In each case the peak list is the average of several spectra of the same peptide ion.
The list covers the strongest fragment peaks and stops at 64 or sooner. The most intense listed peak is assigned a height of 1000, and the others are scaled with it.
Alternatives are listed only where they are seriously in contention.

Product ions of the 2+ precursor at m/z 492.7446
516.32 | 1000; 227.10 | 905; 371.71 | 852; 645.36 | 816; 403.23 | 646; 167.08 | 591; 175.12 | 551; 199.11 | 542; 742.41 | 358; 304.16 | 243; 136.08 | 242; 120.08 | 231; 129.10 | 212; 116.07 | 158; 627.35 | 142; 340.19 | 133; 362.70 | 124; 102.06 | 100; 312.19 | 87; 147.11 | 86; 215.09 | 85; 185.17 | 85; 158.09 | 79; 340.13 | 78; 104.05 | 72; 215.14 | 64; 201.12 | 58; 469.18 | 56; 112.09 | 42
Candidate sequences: {"Q(pyro)MPEIVER": "99%"}
PTMs: cyclisation to pyroglutamate on Q1 | Chemical formula: C42H69N11O14S | Monoisotopic mass: 983.4746 Da | Intensity explained: 79% | Bond coverage: 6 of 7 | Organism: Escherichia coli | Residues whose order the peaks leave open: Q1-M2
Peaks accounted for:
102.06: imm(E)
104.05: imm(M)
112.09: imm(R-NH3)
158.09: y_1-NH3
175.12: y_1
199.11: internal PE-CO
215.09: a_2
227.10: internal PE
304.16: y_2
340.13: b_3
340.19: internal PEI
362.70: y_6-H2O++
371.71: y_6++
403.23: y_3
469.18: b_4
516.32: y_4
627.35: y_5-H2O
645.36: y_5
742.41: y_6

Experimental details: Species sampled: Escherichia coli. Precursors were fragmented using HCD.